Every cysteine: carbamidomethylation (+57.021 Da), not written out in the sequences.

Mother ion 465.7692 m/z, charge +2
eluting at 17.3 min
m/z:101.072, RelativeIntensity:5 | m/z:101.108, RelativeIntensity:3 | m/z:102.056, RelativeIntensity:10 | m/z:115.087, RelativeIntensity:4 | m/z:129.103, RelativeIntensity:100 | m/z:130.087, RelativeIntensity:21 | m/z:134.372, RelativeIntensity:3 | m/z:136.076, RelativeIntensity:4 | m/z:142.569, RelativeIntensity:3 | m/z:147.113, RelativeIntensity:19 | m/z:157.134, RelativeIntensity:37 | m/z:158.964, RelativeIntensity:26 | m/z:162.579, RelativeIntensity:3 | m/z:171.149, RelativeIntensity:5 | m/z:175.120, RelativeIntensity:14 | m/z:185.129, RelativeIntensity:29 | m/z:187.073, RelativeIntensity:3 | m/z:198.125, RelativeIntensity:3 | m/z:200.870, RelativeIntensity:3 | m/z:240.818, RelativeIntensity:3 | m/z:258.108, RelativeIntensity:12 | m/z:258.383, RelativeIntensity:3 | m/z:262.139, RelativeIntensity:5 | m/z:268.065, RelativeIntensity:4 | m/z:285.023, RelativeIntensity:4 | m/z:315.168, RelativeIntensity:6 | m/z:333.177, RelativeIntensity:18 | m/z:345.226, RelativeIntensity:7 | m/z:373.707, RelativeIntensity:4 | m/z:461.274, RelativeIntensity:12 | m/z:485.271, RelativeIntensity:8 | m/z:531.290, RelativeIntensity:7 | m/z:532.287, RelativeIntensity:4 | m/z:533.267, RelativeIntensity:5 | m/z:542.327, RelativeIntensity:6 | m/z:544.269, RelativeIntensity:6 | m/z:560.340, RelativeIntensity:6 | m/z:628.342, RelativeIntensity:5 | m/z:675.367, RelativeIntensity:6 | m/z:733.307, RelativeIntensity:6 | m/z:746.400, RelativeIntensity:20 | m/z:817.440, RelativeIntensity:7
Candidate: LAADVKADK
Match probability: 0.99
Formula: C40H71N11O14
Monoisotopic mass: 929.5182 Da
Precursor mass error: +6.1 ppm
Bonds covered: 8 of 8
Source protein: Carbamate kinase (HMPREF9195_01152, A0AA87TGI9)
Neutral mass: 929.524 Da
Order taken from the database: none
Assignments: 129.103 y1-H2O, 157.134 a2, 185.129 b2, 130.087 y1-NH3, 746.400 y7, 147.113 y1, 333.177 y3, 461.274 y4, 258.108 int(AAD), 817.440 y8, 315.168 y3-H2O, 542.327 y5-H2O, 560.340 y5, 675.367 y6, 262.139 y2, 373.707 y7^2, 187.073 int(AD), 101.108 K immonium

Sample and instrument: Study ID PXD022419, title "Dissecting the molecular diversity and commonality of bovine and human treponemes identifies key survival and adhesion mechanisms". Experimental condition: organism: Treponema sp. T19; material: cell pellet. Proteins were cut into peptides with trypsin. For these measurements the instrument was Q Exactive.